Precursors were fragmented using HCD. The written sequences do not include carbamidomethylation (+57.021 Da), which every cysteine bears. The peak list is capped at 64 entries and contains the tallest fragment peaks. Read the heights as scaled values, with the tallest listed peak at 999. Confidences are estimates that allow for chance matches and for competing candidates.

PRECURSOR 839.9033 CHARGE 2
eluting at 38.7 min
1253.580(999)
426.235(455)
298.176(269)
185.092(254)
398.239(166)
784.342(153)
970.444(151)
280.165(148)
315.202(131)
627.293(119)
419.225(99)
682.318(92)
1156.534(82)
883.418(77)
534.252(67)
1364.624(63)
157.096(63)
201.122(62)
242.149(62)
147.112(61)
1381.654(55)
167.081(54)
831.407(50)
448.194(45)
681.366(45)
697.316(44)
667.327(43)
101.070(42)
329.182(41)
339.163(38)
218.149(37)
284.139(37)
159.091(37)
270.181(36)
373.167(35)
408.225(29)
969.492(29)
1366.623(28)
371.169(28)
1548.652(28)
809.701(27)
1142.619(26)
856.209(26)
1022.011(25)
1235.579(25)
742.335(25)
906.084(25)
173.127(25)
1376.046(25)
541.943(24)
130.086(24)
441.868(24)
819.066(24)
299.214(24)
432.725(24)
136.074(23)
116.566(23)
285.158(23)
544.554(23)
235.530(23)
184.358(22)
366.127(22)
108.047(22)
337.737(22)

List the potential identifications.
PSLQPWSVSYDGGSAK (confidence 0.99)

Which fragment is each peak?
y1: 147.11
y2: 218.15
y5: 419.23
y6: 534.25
y7: 697.32
y8: 784.34
y9: 883.42
y10: 970.44
y11: 1156.53
y12: 1253.58
y12 2+: 627.29
y13: 1381.65
b2: 185.09
b3: 298.18
b4: 426.24
y1-NH3: 130.09
y2-NH3: 201.12
y12-H2O: 1235.58
y13-NH3: 1364.62
y13-H2O 2+: 682.32
b2-H2O: 167.08
b3-H2O: 280.17
b4-H2O: 408.23
a2: 157.10
a3: 270.18
a4: 398.24
int(LQ): 242.15
int(PW): 284.14
int(SLQ): 329.18
int(SYD): 366.13
int(PWS): 371.17
imm Q: 101.07
imm Y: 136.07
imm W: 159.09

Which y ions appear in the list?
y1, y2, y5, y6, y7, y8, y9, y10, y11, y12 and y13.